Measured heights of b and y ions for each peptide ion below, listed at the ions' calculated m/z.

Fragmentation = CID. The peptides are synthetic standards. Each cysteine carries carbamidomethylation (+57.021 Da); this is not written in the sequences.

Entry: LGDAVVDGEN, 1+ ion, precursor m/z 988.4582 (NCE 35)
319.125 2 y3
357.177 2 b4
434.152 1 y4
456.245 9 b5
533.220 18 y5
555.314 28 b6
632.289 6 y6
670.341 31 b7
703.326 7 y7
727.362 16 b8
856.405 100 b9
875.374 5 y9

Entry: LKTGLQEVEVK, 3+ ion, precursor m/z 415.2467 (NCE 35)
147.113 6 y1
237.650 4 y4 2+
242.186 30 b2
246.181 33 y2
257.173 9 b5 2+
302.171 3 y5 2+
321.203 37 b6 2+
343.234 3 b3
366.200 20 y6 2+
375.224 18 y3
385.724 16 b7 2+
400.255 20 b4
422.742 4 y7 2+
435.258 7 b8 2+
451.253 3 y8 2+
474.292 38 y4
499.779 30 b9 2+
501.777 100 y9 2+
513.340 17 b5
549.314 5 b10 2+
565.824 66 y10 2+
603.335 73 y5
641.398 6 b6
731.393 9 y6
770.441 4 b7
869.509 1 b8

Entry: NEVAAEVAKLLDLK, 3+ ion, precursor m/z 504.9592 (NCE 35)
244.093 14 b2
244.658 1 y4 2+
260.197 15 y2
343.161 11 b3
485.235 2 b5
514.821 1 y9 2+
550.340 9 y10 2+
569.827 2 b11 2+
585.858 35 y11 2+
627.340 10 b12 2+
635.392 100 y12 2+
699.914 4 y13 2+
912.479 2 b9

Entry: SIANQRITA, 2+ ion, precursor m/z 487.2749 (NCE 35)
191.103 25 y2
201.123 35 b2
272.160 11 b3
304.187 6 y3
386.203 8 b4
387.217 36 y7 2+
392.227 8 b7 2+
442.751 100 b8 2+
443.759 4 y8 2+
460.288 20 y4
514.262 3 b5
588.346 13 y5
670.363 10 b6
702.389 24 y6
773.426 89 y7
783.447 53 b7